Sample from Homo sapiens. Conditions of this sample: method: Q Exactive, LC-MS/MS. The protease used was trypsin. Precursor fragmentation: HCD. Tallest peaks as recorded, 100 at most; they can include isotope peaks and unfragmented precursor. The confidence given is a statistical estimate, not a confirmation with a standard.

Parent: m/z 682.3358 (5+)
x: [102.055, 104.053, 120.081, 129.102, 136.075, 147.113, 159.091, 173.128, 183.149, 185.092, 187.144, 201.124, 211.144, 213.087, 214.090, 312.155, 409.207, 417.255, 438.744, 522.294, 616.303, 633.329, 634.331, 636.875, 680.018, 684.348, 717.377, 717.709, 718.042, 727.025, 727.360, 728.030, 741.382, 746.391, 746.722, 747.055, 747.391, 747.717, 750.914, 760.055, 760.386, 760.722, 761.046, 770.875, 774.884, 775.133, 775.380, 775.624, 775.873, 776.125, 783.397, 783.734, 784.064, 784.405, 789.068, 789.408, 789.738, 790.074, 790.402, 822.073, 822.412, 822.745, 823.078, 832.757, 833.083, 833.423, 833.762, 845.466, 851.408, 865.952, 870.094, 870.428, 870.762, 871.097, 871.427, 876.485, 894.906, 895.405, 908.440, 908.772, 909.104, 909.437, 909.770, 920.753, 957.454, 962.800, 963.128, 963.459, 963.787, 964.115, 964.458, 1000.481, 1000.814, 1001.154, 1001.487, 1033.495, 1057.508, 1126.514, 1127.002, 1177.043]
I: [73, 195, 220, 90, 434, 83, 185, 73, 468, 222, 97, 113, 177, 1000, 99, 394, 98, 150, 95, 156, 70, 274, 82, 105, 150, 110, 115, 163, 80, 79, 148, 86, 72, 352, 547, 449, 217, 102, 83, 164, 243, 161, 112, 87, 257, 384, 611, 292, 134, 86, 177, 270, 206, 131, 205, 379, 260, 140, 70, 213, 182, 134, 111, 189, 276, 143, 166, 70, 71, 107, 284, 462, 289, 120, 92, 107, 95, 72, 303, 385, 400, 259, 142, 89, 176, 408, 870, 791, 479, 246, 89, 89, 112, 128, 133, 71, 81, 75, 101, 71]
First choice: PDVPIYDGSWVEWYMRARPEDVISEGRGK (prob. 0.98)
Mods: none
Elemental formula: C153H227N41O46S
Error: +0.6 ppm
Backbone bonds with an ion: 14 of 28
Taxon: Homo sapiens
Precursor neutral mass: 3406.643 Da
Fragment ions:
102.055,imm(E)
104.053,imm(M)
129.102,y1-H2O
136.075,imm(Y)
147.113,y1
159.091,imm(W)
185.092,a2
213.087,b2
214.090,b2 13C
312.155,b3
409.207,b4
417.255,y4
522.294,b5
616.303,y6-NH3
633.329,y6
634.331,y6 13C
727.025,y18 3+
727.360,y18 3+ 13C
760.055,y19 3+
760.386,y19 3+ 13C
760.722,y19 3+ 13C2
822.073,y20 3+
822.412,y20 3+ 13C
822.745,y20 3+ 13C2
823.078,y20 3+ 13C3
845.466,y8
870.094,y22 3+
870.428,y22 3+ 13C
870.762,y22 3+ 13C2
871.097,y22 3+ 13C3
908.440,y23 3+
908.772,y23 3+ 13C
909.104,y23 3+ 13C2
909.437,y23 3+ 13C3
962.800,y24 3+
963.128,y24 3+ 13C
963.459,y24 3+ 13C2
963.787,y24 3+ 13C3
1000.481,y25 3+
1000.814,y25 3+ 13C
1001.154,y25 3+ 13C2
1001.487,y25 3+ 13C3
1033.495,b17 2+